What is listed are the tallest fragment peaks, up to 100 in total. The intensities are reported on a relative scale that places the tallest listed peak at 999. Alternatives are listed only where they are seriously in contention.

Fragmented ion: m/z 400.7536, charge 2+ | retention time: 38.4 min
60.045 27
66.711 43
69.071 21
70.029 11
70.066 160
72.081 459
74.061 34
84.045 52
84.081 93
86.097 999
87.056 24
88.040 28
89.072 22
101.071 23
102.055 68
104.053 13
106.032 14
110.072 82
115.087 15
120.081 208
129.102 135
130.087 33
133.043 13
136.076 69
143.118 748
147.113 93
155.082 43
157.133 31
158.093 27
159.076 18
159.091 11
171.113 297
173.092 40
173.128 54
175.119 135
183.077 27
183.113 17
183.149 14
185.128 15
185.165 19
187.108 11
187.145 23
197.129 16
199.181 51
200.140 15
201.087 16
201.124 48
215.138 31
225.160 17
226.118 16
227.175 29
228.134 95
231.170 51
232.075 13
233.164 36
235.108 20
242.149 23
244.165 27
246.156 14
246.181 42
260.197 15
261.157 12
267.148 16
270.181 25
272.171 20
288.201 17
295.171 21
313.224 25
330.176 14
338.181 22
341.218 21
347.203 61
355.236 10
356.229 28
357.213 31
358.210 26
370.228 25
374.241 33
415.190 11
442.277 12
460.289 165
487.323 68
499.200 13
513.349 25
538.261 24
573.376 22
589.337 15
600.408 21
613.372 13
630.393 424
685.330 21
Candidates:
- AVGILTAR	0.99
Mods: none
Share of listed intensity explained: 64%
Cleavages seen: 6 of 7
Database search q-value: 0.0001
Residues the ladder does not order: A1-V2
Annotated peaks: [(72.081, "immonium V"), (74.061, "immonium T"), (86.097, "immonium L/I"), (143.118, "a2"), (155.082, "TA-H2O internal"), (158.093, "y1-NH3"), (171.113, "b2"), (173.092, "TA internal"), (175.119, "y1"), (187.145, "LT-CO internal"), (197.129, "LT-H2O internal"), (199.181, "IL-CO internal"), (200.140, "a3"), (215.138, "LT internal"), (227.175, "IL internal"), (228.134, "b3"), (246.156, "y2"), (270.181, "VGI internal"), (313.224, "a4"), (330.176, "y3-NH3"), (341.218, "b4"), (347.203, "y3"), (356.229, "y7-H2O²⁺"), (442.277, "y4-H2O"), (460.289, "y4"), (573.376, "y5"), (613.372, "y6-NH3"), (630.393, "y6")]

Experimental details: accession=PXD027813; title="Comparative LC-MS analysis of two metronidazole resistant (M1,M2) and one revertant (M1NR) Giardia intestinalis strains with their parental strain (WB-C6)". Taxonomy: Giardia lamblia ATCC 50803. The sample: material: trophozoite cells; medium: TYI-S-33; strain: WB-C6; genotype: parental, metronidazole sensitive. Proteolysis: trypsin. MS/MS on Q Exactive Plus, fragmentation by HCD.